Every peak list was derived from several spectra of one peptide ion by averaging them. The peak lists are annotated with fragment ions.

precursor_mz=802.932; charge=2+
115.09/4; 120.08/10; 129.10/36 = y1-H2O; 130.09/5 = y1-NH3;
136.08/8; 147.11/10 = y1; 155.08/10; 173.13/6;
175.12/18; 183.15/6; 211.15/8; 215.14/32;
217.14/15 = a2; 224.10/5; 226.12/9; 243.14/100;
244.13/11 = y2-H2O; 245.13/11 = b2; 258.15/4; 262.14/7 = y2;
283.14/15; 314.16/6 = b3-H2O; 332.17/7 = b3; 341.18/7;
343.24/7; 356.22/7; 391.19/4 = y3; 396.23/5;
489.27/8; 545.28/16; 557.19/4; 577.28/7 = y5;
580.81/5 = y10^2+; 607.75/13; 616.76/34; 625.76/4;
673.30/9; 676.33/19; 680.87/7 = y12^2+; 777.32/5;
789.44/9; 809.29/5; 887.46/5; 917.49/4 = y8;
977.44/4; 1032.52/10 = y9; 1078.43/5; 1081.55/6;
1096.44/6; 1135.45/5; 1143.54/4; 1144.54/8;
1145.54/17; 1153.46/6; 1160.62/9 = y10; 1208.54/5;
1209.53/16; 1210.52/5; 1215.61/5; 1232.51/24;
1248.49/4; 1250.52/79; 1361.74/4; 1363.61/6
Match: MLSIKDLQVSVEDK [99%]
Modifications: none
Calculated mass: 1603.8491 Da
Share of listed intensity explained: 21%

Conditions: The sample was taken from Escherichia coli. The method of fragmentation was HCD.